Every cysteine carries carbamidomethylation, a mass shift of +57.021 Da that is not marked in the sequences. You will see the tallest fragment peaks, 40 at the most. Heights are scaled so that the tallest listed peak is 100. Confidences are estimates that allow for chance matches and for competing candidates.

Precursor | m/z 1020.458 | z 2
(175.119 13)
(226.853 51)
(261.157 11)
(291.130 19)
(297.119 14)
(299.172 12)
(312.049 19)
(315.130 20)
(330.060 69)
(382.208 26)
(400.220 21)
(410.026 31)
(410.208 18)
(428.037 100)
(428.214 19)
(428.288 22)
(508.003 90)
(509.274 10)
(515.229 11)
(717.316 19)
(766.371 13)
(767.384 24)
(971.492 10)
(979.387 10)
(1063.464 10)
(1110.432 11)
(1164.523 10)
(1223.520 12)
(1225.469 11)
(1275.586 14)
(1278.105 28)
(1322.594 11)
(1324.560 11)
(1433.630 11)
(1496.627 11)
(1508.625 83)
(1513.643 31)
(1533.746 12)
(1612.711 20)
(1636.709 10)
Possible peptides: {"EAGGIVSDFTGGHNYMLTGN": "90%"}
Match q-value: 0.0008
Neutral mass: 2038.901 Da
Assigned peaks: y3 at 291.13, b4-H2O at 297.12, int. AGGI at 299.17, b4 at 315.13, a5 at 400.22, b5-H2O at 410.21, b5 at 428.21, b6-H2O at 509.27, y10 at 1063.46, y11 at 1164.52, y14-NH3 at 1496.63, y14 at 1513.64, y15 at 1612.71, b16 at 1636.71

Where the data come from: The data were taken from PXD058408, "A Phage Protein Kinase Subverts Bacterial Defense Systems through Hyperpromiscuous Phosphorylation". Sampled organism(s): Escherichia coli. Conditions of this sample: material: cells. The digest was prepared with trypsin. Precursor fragmentation: HCD.